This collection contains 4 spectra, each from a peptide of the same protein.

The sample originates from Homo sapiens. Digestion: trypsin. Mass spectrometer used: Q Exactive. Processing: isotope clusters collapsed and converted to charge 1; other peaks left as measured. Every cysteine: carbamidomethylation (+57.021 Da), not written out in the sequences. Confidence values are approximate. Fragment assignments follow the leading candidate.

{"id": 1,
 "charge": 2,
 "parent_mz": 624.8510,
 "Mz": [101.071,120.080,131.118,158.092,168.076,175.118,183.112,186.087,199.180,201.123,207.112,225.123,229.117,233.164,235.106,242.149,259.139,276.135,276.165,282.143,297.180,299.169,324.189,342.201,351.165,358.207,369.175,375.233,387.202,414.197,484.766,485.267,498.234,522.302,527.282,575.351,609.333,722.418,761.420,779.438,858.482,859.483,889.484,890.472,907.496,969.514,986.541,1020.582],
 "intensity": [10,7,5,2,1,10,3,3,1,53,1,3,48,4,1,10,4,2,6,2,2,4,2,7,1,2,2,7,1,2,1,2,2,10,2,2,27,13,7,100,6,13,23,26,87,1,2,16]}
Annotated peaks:
175.118  y1
276.165  y2
375.233  y3
522.302  y4
609.333  y5
722.418  y6
779.438  y7
907.496  y8
1020.582  y9
229.117  b2
342.201  b3
527.282  b5
158.092  y1-NH3
259.139  y2-NH3
358.207  y3-NH3
761.420  y7-H2O
889.484  y8-H2O
890.472  y8-NH3
324.189  b3-H2O
201.123  a2
186.087  int. QG
207.112  int. SF-CO
235.106  int. SF
242.149  int. IQ
299.169  int. IQG
101.071  immonium Q
120.080  immonium F
Plausible peptides:
1. DLIQGLSFVTR - 99%

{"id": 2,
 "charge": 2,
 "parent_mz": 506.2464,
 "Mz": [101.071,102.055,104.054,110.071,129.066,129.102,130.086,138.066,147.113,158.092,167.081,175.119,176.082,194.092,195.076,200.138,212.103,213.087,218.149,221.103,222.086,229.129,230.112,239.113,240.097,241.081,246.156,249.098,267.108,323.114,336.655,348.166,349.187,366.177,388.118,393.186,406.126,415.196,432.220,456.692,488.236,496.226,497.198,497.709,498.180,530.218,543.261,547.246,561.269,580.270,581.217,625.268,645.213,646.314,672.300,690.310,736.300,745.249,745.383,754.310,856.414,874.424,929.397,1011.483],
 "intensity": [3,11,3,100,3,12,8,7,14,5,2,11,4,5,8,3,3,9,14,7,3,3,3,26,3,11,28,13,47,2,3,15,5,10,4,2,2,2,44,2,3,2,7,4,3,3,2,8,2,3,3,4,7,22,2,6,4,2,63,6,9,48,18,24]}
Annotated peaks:
175.119  y1
246.156  y2
432.220  y4
547.246  y5
646.314  y6
745.383  y7
874.424  y8
267.108  b2
366.177  b3
580.270  b5
158.092  y1-NH3
229.129  y2-NH3
415.196  y4-NH3
530.218  y5-NH3
856.414  y8-H2O
249.098  b2-H2O
348.166  b3-H2O
239.113  a2
1011.483  prec
102.055  immonium E
110.071  immonium H
Plausible peptides:
1. HEVVDGEAR - 99%

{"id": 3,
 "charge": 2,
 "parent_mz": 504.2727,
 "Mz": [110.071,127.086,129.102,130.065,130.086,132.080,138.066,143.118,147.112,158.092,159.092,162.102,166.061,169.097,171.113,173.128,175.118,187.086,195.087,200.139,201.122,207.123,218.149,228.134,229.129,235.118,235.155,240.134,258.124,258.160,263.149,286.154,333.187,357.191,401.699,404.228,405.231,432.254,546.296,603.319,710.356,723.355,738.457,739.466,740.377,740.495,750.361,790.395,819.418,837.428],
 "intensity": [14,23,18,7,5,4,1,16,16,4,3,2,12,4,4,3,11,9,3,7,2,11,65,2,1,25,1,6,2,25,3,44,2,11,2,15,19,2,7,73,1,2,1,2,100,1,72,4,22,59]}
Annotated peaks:
175.118  y1
333.187  y3
432.254  y4
546.296  y5
603.319  y6
740.377  y7
837.428  y8
171.113  b2
158.092  y1-NH3
229.129  y2-NH3
723.355  y7-NH3
819.418  y8-H2O
143.118  a2
195.087  int. HG
207.123  int. PH-CO
235.118  int. PH
110.071  immonium H
Plausible peptides:
1. GLPHGNVSAR - 99%

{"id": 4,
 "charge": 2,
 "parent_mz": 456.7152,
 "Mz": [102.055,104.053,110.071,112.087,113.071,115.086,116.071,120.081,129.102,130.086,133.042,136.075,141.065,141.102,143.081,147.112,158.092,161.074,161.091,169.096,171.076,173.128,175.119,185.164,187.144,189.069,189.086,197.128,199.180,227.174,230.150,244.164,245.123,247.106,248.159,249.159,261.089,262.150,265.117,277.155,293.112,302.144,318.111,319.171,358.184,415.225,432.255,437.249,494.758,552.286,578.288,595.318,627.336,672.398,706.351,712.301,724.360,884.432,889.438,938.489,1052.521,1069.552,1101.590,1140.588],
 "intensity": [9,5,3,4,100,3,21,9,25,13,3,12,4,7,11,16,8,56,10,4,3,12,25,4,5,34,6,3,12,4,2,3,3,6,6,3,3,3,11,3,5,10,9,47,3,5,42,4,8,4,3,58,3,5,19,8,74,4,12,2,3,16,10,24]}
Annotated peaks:
175.119  y1
262.150  y2
319.171  y3
432.255  y4
595.318  y5
724.360  y6
189.069  b2
318.111  b3
158.092  y1-NH3
245.123  y2-NH3
302.144  y3-NH3
415.225  y4-NH3
578.288  y5-NH3
706.351  y6-H2O
161.074  a2
249.159  int. YL-CO
261.089  int. ME
265.117  int. EY-CO
277.155  int. YL
293.112  int. EY
102.055  immonium E
104.053  immonium M
112.087  immonium R-NH3
136.075  immonium Y
Plausible peptides:
1. GMEYLGSR - 99%

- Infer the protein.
  Tyrosine-protein kinase JAK3 (JAK3, P52333).

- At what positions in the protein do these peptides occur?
  DLIQGLSFVTR (200-210), HEVVDGEAR (541-549), GLPHGNVSAR (642-651), GMEYLGSR (936-943).

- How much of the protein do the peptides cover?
  38 of 1124 residues covered (3%).